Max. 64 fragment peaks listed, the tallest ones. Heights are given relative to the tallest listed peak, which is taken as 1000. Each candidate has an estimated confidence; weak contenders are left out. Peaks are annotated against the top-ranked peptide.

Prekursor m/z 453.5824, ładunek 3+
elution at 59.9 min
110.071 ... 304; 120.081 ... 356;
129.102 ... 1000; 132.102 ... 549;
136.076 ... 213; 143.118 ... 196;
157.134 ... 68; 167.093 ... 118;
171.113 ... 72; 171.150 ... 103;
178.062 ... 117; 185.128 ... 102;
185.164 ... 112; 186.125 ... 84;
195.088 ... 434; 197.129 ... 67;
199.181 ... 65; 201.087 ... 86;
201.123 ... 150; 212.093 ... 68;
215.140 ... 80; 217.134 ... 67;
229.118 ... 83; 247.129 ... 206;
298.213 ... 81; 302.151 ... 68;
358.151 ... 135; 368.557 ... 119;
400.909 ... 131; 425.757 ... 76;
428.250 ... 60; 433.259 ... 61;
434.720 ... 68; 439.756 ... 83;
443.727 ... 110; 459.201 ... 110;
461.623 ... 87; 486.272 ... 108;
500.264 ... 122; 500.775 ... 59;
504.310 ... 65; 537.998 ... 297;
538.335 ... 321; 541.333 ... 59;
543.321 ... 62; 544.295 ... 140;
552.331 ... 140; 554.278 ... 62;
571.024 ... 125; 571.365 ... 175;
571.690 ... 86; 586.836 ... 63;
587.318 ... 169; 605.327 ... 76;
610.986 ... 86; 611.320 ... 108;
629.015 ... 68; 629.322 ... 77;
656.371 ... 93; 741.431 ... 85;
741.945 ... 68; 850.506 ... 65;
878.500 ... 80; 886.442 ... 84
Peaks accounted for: 132.102 [y1] | 247.129 [y2] | 195.088 [b2] | 358.151 [b3] | 459.201 [b4] | 886.442 [b8] | 443.727 [b8(2+)] | 500.264 [b9(2+)] | 229.118 [y2-H2O] | 554.278 [b5-H2O] | 434.720 [b8-H2O(2+)] | 167.093 [a2] | 428.250 [int IGKE] | 110.071 [immonium H] | 136.076 [immonium Y]
Peptide candidates:
  GHYTIGKEIIDL [0.99]
Modified residues: none | Formula: C62H99N15O19 | Calculated monoisotopic mass: 1357.7242 Da | Error: +0.9 ppm | Backbone bonds with an ion: 7 of 11 | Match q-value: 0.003 | Precursor neutral mass: 1357.725 Da | Order not fixed by the main ion series: G1-H2, I5-E8

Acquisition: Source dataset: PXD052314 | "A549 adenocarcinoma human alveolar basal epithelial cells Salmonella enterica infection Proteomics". Species in the dataset: Escherichia coli and Homo sapiens. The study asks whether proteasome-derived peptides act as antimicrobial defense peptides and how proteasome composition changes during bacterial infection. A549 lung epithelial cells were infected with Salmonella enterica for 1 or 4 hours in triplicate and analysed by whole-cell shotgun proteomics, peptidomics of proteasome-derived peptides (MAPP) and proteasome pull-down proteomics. Recorded for this sample: strain: A549; material: cells. The peptides were analyzed without enzymatic digestion. Tandem mass spectra were obtained on Orbitrap Exploris 480 by means of HCD fragmentation.